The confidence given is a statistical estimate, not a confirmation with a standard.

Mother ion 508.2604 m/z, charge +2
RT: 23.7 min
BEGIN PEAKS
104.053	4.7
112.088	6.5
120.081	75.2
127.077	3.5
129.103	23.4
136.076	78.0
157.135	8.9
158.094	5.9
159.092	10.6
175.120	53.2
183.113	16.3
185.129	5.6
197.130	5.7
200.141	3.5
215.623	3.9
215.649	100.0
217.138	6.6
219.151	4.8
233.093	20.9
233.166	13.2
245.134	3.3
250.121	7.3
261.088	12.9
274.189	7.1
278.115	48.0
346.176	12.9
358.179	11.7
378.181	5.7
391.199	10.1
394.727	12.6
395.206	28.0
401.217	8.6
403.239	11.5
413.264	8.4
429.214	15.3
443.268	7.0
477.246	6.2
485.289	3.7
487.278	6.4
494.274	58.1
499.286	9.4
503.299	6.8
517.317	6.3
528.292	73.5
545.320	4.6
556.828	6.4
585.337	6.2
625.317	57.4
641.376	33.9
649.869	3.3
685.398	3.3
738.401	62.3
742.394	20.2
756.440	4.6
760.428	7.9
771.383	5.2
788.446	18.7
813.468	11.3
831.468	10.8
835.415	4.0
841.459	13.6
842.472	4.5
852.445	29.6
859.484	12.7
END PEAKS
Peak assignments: 175.120 = y1 | 395.206 = y3 | 494.274 = y4 | 625.317 = y5 | 738.401 = y6 | 852.445 = y7 | 278.115 = b2 | 391.199 = b3 | 158.094 = y1-17 | 378.181 = y3-17 | 477.246 = y4-17 | 835.415 = y7-17 | 261.088 = b2-17 | 250.121 = a2 | 217.138 = internal LM-28 | 245.134 = internal LM | 104.053 = immonium M | 112.088 = immonium R-17 | 136.076 = immonium Y
Hits:
- YNLMVGYR, 99%
Modifications: none
Molecular formula: C46H70N12O12S
Cleavages seen: 6 of 7
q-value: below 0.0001
Protein: Cell shape-determining protein MreB (mreB, A0A8S0W1K4)
Measured neutral mass: 1014.506 Da
Residues the ladder does not order: G6-Y7

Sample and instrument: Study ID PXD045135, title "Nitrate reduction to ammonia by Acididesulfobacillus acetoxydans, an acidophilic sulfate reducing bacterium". The sample was obtained from Acididesulfobacillus acetoxydans. Conditions of this sample: strain: DSM 29876; material: cells; medium: anoxic basal medium with glycerol and yeast extract; time: mid-exponential phase; treatment: nitrate as electron acceptor (20 mM nitrate). Protease used: trypsin. Instrument: Orbitrap Exploris 480, HCD.